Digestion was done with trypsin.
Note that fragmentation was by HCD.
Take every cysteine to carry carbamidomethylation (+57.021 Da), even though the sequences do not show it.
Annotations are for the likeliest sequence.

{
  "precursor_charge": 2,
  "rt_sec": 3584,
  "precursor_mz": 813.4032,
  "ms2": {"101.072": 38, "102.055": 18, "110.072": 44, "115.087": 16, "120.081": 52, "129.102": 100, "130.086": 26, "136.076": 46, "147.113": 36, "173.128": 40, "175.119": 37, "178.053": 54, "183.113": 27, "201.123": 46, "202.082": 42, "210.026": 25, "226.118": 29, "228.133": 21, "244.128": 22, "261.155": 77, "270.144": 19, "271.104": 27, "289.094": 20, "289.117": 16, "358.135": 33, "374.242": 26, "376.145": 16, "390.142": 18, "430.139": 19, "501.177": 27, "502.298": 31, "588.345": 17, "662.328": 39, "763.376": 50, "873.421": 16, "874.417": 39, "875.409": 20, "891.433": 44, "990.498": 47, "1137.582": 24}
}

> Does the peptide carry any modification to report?
Nope.

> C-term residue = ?
Lysine, symbol K.

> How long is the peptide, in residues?
Peptide length = 15 residues.

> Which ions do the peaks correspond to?
y1: 147.113
y2: 261.155
y3: 374.242
y5: 502.298
y6: 662.328
y7: 763.376
y8: 891.433
y9: 990.498
b2: 201.123
y1-H2O: 129.102
y1-NH3: 130.086
y2-NH3: 244.128
y8-H2O: 873.421
b2-H2O: 183.113
b3-H2O: 270.144
a2: 173.128
int(SN): 202.082
int(VQ): 228.133
int(CGA): 289.094
int(SSNS): 376.145
int(QTC): 390.142
Imm-Q: 101.072
Imm-F: 120.081

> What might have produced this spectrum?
{"ISSNSFVQTCGAINK": "99%"}

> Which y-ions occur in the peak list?
y1, y2, y3, y5, y6, y7, y8 and y9.

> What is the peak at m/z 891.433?
m/z 891.433 = y8; the last 8 residues (QTCGAINK), charge 1+.

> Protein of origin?
Killer cell lectin-like receptor subfamily G member 1 (KLRG1, Q96E93), residues 154 to 168.

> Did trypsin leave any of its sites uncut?
None present.